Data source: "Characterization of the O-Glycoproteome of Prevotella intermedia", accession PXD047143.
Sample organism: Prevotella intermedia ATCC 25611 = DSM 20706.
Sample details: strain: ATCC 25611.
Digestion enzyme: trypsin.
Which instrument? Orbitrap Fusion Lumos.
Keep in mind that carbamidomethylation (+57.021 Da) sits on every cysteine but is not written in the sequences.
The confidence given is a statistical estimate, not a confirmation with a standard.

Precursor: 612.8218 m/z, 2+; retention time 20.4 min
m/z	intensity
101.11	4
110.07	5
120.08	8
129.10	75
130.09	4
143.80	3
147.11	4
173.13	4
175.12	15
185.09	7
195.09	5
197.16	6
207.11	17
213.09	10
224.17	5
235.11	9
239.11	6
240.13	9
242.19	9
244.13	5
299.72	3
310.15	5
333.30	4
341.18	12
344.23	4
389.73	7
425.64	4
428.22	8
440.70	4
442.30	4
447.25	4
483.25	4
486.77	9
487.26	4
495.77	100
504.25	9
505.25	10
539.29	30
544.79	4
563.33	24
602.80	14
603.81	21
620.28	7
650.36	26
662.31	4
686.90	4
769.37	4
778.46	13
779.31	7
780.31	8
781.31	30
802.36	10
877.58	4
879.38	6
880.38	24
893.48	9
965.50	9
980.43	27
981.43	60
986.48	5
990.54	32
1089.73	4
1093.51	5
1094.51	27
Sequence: FSPDKSPYKR
ID confidence: high
Molecular formula: C56H85N15O16
Mass error: -0.7 ppm
Cleavages seen: 7 of 9
Neutral mass: 1223.629 Da
Matched peaks:
y1 175.12
y4 563.33
y5 650.36
y6 778.46
y6^2+ 389.73
y7 893.48
y7^2+ 447.25
y8 990.54
y8^2+ 495.77
y9^2+ 539.29
b2 235.11
b6 662.31
y8-H2O^2+ 486.77
y8-NH3^2+ 487.26
a2 207.11
prec-H2O^2+ 603.81
int. SP 185.09
int. PD 213.09
int. DK 244.13
int. PDK 341.18
int. SPDK 428.22
K immonium 101.11
F immonium 120.08